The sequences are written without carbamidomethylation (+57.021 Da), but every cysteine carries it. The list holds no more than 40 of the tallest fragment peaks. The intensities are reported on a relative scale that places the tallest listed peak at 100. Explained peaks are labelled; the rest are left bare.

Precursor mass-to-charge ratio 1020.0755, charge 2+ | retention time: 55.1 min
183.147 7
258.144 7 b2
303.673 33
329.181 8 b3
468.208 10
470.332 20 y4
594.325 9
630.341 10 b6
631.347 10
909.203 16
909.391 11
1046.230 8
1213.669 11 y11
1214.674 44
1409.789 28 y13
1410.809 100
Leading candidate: EKATSLPVPALDAFEPLLK
Estimated probability: 0.90
Modified residues: none
Elemental formula: C95H155N21O28
Calculated monoisotopic mass: 2038.1350 Da
Precursor mass error: +0.7 ppm
Intensity explained: 25%
Backbone bonds with an ion: 5 of 18
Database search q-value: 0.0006
Observed mass: 2038.136 Da
Order taken from the database: E1-K2, T4-L6, P7-V8, P9-E15, P16-K19

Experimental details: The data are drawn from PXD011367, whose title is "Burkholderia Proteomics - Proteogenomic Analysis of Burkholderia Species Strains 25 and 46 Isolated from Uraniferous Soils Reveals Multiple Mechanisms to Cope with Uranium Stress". Species sampled: Burkholderia sp. H5.7(2011). The protease used was trypsin. Note that the instrument was Q Exactive.